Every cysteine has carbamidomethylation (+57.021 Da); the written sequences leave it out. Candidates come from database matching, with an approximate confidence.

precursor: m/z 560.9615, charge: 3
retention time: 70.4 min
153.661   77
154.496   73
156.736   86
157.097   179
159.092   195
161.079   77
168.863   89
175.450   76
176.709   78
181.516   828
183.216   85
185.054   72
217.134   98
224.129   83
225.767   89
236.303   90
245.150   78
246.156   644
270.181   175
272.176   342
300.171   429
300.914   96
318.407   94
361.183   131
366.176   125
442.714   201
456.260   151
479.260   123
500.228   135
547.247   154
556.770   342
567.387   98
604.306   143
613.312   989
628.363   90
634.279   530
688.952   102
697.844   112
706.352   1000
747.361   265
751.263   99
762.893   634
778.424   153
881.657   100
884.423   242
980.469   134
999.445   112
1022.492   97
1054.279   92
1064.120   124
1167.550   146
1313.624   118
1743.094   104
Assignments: 157.10 (b2); 159.09 (imm W); 246.16 (y2); 270.18 (b3); 272.18 (internal LW-CO); 300.17 (internal LW); 361.18 (y3); 366.18 (internal LDH); 442.71 (y8 2+); 456.26 (b4); 479.26 (internal ILDH); 500.23 (y9 2+); 547.25 (y5); 556.77 (y10 2+); 604.31 (y11-H2O 2+); 613.31 (y11 2+); 634.28 (y6); 697.84 (y12-NH3 2+); 706.35 (y12 2+); 747.36 (y7); 762.89 (y13 2+); 884.42 (y8); 999.45 (y9)
ID: GVLWILDHISADDAR
Probability correct: 0.99
Other candidates: none
Modifications: none; Calculated mass: 1679.8631 Da; Error: -0.3 ppm; Cleavages seen: 11 of 14; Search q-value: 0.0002; Source protein: Flagellar associated protein (CHLRE_14g614850v5, A0A2K3CXH6); Residues: 383-397; Taxon: Chlamydomonas reinhardtii; Order not shown by the fragments: G1-V2, A11-D12, A14-R15

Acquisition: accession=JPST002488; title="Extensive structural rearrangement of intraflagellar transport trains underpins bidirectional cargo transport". The biological material was derived from Chlamydomonas reinhardtii. Experimental condition: strain: CC-4422 (dhc1b-3, mt+); genotype: dhc1b-3 temperature-sensitive dynein-2 heavy chain mutant; material: cilia; treatment: 34 °C for 10 hours, in situ DSSO cross-linking; medium: Tris-acetate-phosphate (TAP); extract: DSSO cross-linked peptides, size exclusion chromatography fraction; fraction: SEC C4. Digestion was done with trypsin. Recorded on Orbitrap Eclipse.